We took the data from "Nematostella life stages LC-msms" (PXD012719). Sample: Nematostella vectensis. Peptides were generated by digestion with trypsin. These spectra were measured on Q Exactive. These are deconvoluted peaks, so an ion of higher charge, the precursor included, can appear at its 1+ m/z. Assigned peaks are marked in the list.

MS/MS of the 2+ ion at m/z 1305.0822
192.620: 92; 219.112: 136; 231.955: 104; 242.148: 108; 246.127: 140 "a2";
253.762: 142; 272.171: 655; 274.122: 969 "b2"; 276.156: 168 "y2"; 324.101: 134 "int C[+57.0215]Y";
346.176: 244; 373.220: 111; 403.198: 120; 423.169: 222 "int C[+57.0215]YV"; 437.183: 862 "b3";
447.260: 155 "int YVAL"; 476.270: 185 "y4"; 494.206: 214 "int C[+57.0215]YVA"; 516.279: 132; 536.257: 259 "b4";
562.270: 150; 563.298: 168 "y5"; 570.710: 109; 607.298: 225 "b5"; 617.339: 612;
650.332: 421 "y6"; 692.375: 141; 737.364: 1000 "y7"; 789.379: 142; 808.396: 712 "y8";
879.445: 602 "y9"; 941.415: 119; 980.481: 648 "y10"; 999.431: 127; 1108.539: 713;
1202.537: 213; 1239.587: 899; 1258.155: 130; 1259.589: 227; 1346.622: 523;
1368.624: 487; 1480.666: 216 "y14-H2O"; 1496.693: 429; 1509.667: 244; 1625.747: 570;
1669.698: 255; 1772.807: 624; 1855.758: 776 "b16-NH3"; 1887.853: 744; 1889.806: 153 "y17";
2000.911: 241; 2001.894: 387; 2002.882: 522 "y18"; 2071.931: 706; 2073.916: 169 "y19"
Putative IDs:
1) LC[+57.0215]YVALDFEQ[+0.9840]EMETAASSSSLEK, 80%
Precursor neutral mass: 2608.150 Da